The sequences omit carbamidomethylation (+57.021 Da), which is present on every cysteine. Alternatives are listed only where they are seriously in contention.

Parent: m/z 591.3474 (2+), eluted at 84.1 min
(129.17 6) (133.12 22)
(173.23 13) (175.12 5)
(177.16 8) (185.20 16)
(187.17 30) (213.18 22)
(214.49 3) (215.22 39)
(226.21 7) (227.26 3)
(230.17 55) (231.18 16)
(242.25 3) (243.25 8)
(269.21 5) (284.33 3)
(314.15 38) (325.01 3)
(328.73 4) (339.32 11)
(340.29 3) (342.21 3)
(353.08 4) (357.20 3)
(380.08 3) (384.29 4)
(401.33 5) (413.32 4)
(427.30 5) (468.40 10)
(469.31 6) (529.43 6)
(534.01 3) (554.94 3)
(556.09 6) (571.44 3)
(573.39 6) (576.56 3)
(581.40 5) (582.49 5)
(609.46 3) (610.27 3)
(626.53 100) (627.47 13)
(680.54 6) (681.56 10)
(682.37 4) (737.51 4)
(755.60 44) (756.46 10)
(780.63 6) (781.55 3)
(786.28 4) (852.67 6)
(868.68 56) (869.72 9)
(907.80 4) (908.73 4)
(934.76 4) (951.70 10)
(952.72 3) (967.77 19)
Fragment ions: 175.12 (y1); 401.33 (y3); 529.43 (y5); 626.53 (y6); 755.60 (y7); 868.68 (y8); 967.77 (y9); 534.01 (y10 2+); 215.22 (b2); 427.30 (b4); 781.55 (b8); 384.29 (y3-NH3); 609.46 (y6-NH3); 737.51 (y7-H2O); 187.17 (a2); 314.15 (b3 or y6 2+); 582.49 (precursor-H2O 2+); 627.47 (y6 iso1); 756.46 (y7 iso1); 869.72 (y8 iso1)
Match: DVVIEPGALLR, 0.99
Chemical formula: C53H92N14O16
Monoisotopic mass: 1180.6816 Da
Precursor mass error: -1.1 ppm
Measured neutral mass: 1180.680 Da
Residues whose order the peaks leave open: G7-A8

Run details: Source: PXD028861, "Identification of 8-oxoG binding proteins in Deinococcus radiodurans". Taxonomy: Deinococcus radiodurans R1 = ATCC 13939 = DSM 20539. Protein cleavage by trypsin. The fragmentation method was HCD. Fragments were measured at unit resolution, so match them within 0.5 m/z.